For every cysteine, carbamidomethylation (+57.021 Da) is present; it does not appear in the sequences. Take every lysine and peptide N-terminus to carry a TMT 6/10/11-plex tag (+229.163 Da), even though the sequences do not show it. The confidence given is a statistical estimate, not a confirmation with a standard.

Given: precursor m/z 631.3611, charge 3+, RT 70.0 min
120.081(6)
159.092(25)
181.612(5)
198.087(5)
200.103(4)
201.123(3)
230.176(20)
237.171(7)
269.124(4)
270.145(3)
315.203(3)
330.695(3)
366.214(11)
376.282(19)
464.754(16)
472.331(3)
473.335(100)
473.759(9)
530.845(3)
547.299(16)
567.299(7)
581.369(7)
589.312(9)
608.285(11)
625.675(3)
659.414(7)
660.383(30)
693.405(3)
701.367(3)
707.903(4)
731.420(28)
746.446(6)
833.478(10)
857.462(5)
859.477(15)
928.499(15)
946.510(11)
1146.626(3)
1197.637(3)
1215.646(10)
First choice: TSELAQSLSSWPK, probability 99%
Modifications: only the fixed ones
Calculated mass: 1891.0457 Da
Share of listed intensity explained: 68%
Bond coverage: 10 of 12
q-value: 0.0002
Taxon: Escherichia coli
Order not shown by the fragments: T1-E3
Fragment matches: 376.282: y1 +K, 473.335: y2 +P, 237.171: y2^2, 659.414: y3 +W, 746.446: y4 +S, 833.478: y5 +S, 547.299: b3 +TSE, 660.383: b4 +L, 731.420: b5 +A, 859.477: b6 +Q, 946.510: b7 +S, 1146.626: b9 +LS, 928.499: b7-H2O, 1215.646: b10-H2O, 625.675: precursor-NH3^3, 200.103: internal-AQ, 201.123: internal-SL, 159.092: immonium W

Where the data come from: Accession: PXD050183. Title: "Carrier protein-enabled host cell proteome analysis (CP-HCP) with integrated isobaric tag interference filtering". This one is from Escherichia coli. The sample: strain: DH5-alpha; material: cell lysate digest; medium: LB broth. Digestion of the proteins employed trypsin. MS2 spectra: HCD, acquired on Orbitrap Fusion.